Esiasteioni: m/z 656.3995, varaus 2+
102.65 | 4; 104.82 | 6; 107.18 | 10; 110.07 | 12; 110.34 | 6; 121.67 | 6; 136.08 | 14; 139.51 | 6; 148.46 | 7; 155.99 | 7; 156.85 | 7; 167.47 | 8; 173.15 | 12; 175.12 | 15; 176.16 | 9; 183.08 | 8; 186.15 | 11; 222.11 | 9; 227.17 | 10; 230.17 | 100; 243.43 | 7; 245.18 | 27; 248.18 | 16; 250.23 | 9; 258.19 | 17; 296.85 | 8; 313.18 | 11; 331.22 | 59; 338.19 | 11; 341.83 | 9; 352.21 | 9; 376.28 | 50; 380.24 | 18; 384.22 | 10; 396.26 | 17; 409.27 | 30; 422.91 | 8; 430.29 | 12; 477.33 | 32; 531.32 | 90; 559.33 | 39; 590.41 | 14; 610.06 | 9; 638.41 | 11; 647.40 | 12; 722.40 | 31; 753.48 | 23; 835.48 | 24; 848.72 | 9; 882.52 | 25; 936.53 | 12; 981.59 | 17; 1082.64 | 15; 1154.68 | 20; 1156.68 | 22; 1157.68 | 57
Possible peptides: {"[TMT6plex]-TVEYITK[TMT6plex]": 0.99}
Mods: a TMT 6/10/11-plex tag on the N-terminus and a TMT 6/10/11-plex tag on K7; Intensity explained: 44%; Bond coverage: 6 of 6; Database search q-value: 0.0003; Protein: MLX interacting protein (MLXIP, A0A8P0PEN4); Position in protein: 784-790; Taxon: Canis lupus
Annotated peaks:
y(1) +K[TMT6plex]	376.28
y(2) +T	477.33
y(3) +I	590.41
y(4) +Y	753.48
y(5) +E	882.52
y(6) +V	981.59
b(1) +[TMT6plex]-T	331.22
b(2) +V	430.29
b(3) +E	559.33
b(4) +Y	722.40
b(5) +I	835.48
b(6) +T	936.53
precursor-H2O²⁺	647.40
immonium Y	136.08
whole tag	230.17

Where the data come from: Source species: Canis lupus familiaris. Time-resolved APEX2 proximity proteomics of ZO-1 in MDCK-II cells after a calcium switch, to follow how tight junction composition changes during belt assembly. Samples are compared with the calcium-depleted state (time zero) using TMT10plex labelling. Conditions of this sample: strain: MDCK-II. Proteolysis was carried out with trypsin. Data were collected on Orbitrap Fusion Lumos.